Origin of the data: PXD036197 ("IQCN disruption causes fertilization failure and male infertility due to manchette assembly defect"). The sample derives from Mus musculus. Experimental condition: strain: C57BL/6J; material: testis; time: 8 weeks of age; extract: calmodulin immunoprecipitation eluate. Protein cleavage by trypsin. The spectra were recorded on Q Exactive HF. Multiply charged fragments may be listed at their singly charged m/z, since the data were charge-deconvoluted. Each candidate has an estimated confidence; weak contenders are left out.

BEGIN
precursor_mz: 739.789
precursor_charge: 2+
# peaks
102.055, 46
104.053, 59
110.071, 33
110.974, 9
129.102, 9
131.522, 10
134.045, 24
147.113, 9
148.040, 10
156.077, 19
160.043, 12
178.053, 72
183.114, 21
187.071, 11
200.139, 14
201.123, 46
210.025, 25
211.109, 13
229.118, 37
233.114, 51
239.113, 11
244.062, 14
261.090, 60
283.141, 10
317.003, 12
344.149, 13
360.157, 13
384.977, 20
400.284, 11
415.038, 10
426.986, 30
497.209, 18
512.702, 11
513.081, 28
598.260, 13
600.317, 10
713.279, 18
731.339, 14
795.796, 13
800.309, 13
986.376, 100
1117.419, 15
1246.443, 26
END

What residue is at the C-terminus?
Aspartate [D].

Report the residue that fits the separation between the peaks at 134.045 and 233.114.
The spacing of 99.069 matches valine (V), whose residue mass is 99.068.

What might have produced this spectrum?
GSSQHTDSGEMEVD
Assignment confidence: 0.99

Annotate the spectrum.
102.055 [immonium E], 104.053 [immonium M], 110.071 [immonium H], 134.045 [y1], 233.114 [y2], 344.149 [y3-H2O], 360.157 [b4], 497.209 [b5], 598.260 [b6], 713.279 [b7], 800.309 [b8], 986.376 [b10], 1117.419 [b11], 1246.443 [b12]

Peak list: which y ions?
y1 and y2.